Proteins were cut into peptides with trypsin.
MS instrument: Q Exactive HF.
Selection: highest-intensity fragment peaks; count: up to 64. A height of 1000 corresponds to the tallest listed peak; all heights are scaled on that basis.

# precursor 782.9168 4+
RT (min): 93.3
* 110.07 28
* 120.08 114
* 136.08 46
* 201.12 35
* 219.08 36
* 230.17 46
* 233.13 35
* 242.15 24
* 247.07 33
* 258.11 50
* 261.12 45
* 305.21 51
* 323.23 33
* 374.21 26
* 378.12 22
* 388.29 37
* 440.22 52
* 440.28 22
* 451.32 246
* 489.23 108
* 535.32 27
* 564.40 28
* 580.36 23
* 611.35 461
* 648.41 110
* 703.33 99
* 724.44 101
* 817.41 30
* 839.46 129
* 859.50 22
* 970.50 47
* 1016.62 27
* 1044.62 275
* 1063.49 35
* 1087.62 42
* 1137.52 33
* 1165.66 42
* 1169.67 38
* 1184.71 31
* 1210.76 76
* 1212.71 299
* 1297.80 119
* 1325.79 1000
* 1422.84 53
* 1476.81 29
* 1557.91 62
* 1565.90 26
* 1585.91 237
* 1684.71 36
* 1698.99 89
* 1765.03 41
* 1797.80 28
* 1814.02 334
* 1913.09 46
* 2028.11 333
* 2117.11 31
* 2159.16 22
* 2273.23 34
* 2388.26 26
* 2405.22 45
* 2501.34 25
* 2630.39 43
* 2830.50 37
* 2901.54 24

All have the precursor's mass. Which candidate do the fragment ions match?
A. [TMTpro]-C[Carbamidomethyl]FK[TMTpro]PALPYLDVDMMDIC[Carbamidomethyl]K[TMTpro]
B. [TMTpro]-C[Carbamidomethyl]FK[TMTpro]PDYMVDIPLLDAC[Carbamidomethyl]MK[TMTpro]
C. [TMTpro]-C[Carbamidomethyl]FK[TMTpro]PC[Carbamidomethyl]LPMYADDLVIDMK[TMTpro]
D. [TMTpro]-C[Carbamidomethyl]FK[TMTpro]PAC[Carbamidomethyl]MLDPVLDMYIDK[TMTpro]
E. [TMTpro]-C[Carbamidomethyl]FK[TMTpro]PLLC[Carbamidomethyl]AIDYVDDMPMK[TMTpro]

Answer: A
Series b and y, matched ions: 16 for A, 2 for B, 2 for C, 3 for D and 2 for E.

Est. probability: 0.99
Assigned peaks:
451.32 → y(1)
611.35 → y(2)
724.44 → y(3)
839.46 → y(4)
970.50 → y(5)
1044.62 → b(3)
1212.71 → b(5)
1325.79 → b(6)
1422.84 → b(7)
1585.91 → b(8)
1698.99 → b(9)
1814.02 → b(10)
1913.09 → b(11)
2028.11 → b(12)
2159.16 → b(13)
2405.22 → b(15)
1016.62 → a(3)
1184.71 → a(5)
1297.80 → a(6)
1557.91 → a(8)
219.08 → internal DM-CO
233.13 → internal PY-CO
247.07 → internal DM
261.12 → internal PY
374.21 → internal LPY
378.12 → internal DMM
489.23 → internal PYLD
703.33 → internal PYLDVD
120.08 → imm F
136.08 → imm Y
305.21 → whole tag